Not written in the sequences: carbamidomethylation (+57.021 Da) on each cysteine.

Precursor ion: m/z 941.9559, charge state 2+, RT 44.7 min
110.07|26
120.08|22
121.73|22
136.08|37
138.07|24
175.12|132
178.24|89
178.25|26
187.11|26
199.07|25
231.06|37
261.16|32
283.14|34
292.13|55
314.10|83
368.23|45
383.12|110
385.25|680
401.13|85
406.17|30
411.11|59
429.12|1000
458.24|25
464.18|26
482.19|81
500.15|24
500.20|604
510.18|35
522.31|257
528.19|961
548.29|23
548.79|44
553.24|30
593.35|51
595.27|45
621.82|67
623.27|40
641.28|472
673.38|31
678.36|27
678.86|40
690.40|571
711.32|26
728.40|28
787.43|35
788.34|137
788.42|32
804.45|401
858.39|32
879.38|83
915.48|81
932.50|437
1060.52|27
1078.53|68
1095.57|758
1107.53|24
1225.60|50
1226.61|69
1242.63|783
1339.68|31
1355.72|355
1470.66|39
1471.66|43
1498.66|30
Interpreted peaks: 110.07 immonium H, 120.08 immonium F, 136.08 immonium Y, 175.12 y1+, 199.07 b2+, 231.06 int(DD), 261.16 int(LF), 292.13 int(YQ), 314.10 b3+, 368.23 y3-NH3+, 385.25 y3+, 401.13 a4+, 406.17 int(YQN), 411.11 b4-H2O+, 429.12 b4+, 458.24 y8-NH3++, 500.20 a5+, 510.18 b5-H2O+, 522.31 y4+, 528.19 b5+, 548.29 y9++, 553.24 int(FYQN), 593.35 y5+, 621.82 y10++, 623.27 b6-H2O+, 641.28 b6+, 673.38 y6-NH3+, 678.36 y11++, 678.86 y11++ 13C, 690.40 y6+, 787.43 y7-NH3+, 788.34 b7+, 804.45 y7+, 915.48 y8-NH3+, 932.50 y8+, 1078.53 y9-NH3+, 1095.57 y9+, 1225.60 y10-NH3+, 1226.61 y10-NH3+ 13C, 1242.63 y10+, 1355.72 y11+, 1470.66 a13+, 1471.66 a13+ 13C, 1498.66 b13+
Top candidate: [-17.0265]-QSDDVLFYQNPAHPLR, very strong
Calculated mass: 1881.9010 Da | Mass error: -2.0 ppm | Cleavages seen: 13 of 15 | Neutral mass: 1881.897 Da

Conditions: Sample origin: Prevotella intermedia ATCC 25611 = DSM 20706. Conditions of this sample: strain: ATCC 25611; medium: brain-heart infusion and tryptic soy broth with hemin, vitamin K and cysteine; time: 24 h growth. Proteins were subjected to digestion with trypsin. Instrument used: Orbitrap Fusion Lumos. Fragmentation used: HCD.